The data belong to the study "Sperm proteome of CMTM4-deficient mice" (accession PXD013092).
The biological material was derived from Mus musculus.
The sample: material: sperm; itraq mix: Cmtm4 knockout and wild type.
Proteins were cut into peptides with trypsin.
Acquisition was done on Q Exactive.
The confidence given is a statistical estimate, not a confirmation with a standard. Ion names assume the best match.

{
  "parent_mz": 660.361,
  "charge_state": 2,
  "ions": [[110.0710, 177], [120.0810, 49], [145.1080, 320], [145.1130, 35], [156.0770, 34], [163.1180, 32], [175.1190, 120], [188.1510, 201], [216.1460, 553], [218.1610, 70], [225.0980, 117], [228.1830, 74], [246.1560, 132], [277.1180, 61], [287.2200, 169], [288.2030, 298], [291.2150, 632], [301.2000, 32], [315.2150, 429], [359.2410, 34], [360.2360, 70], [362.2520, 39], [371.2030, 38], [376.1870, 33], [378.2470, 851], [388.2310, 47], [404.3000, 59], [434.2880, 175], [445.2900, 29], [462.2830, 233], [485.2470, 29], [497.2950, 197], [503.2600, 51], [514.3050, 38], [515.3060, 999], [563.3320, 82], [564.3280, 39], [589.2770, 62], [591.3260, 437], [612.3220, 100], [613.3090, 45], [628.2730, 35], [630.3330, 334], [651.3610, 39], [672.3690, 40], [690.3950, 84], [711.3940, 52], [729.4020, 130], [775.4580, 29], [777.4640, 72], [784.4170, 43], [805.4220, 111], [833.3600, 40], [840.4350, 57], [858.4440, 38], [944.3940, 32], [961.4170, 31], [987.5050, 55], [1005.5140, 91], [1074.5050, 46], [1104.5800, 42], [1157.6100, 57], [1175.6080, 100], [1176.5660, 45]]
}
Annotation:
291.2150: y1 +K[+144.1021]
378.2470: y2 +S
515.3060: y3 +H
630.3330: y4 +N[+0.9840]
729.4020: y5 +V
858.4440: y6 +E
1005.5140: y7 +F
503.2600: y7²⁺
1104.5800: y8 +V
216.1460: b1 +[+144.1021]-A
315.2150: b2 +V
462.2830: b3 +F
591.3260: b4 +E
690.3950: b5 +V
805.4220: b6 +N[+0.9840]
360.2360: y2-H2O
497.2950: y3-H2O
612.3220: y4-H2O
613.3090: y4-NH3
711.3940: y5-H2O
840.4350: y6-H2O
987.5050: y7-H2O
188.1510: a1
287.2200: a2
434.2880: a3
563.3320: a4
651.3610: precursor-H2O²⁺
225.0980: internal-HS
277.1180: internal-FE
376.1870: internal-VFE
110.0710: imm(H)
120.0810: imm(F)
145.1080: whole tag
Rank 1: [+144.1021]-AVFEVN[+0.9840]HSK[+144.1021]
Posterior probability: 99%
PTMs: an iTRAQ 4-plex tag on the N-terminus, deamidation on N6 and an iTRAQ 4-plex tag on K9
Formula: C54[13C]6H94N14[15N]2O17
Intensity explained: 79%
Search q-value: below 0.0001
Measured neutral mass: 1318.707 Da
Residues whose order the peaks leave open: none